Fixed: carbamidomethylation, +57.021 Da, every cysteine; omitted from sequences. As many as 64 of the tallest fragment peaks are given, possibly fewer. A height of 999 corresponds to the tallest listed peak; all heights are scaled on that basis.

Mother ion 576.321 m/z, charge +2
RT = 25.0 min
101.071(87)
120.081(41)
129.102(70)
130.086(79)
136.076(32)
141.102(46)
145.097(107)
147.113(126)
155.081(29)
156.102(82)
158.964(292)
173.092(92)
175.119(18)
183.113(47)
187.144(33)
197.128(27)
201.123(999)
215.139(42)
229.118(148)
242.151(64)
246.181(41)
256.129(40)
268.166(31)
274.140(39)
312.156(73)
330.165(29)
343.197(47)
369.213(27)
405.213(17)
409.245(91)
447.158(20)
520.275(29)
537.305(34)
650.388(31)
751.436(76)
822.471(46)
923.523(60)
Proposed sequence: DITATLQYVK [0.99]
Formula: C52H86N12O17
Monoisotopic mass: 1150.6234 Da
Cleavages seen: 8 of 9
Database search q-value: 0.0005
Taxon: Equus caballus
Ions assigned: 147.113 (y1+ +K) | 246.181 (y2+ +V) | 409.245 (y3+ +Y) | 537.305 (y4+ +Q) | 650.388 (y5+ +L) | 751.436 (y6+ +T) | 822.471 (y7+ +A) | 923.523 (y8+ +T) | 229.118 (b2+ +DI) | 330.165 (b3+ +T) | 129.102 (y1-H2O+) | 130.086 (y1-NH3+) | 520.275 (y4-NH3+) | 312.156 (b3-H2O+) | 201.123 (a2+) | 145.097 (int(TA-CO)) | 155.081 (int(TA-H2O)) | 173.092 (int(TA)) | 187.144 (int(IT-CO)) | 197.128 (int(IT-H2O)) | 215.139 (int(IT)) | 242.151 (int(LQ)) | 256.129 (int(TAT-H2O)) | 274.140 (int(TAT)) | 343.197 (int(TLQ)) | 405.213 (int(LQY)) | 101.071 (imm(Q)) | 136.076 (imm(Y))

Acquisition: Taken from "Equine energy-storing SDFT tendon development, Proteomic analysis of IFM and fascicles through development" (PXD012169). The sample derives from Equus caballus. The sample: material: superficial digital flexor tendon interfascicular matrix; time: foetus (6-9 months gestation). The protease used was trypsin. Tandem mass spectra were obtained on Q Exactive.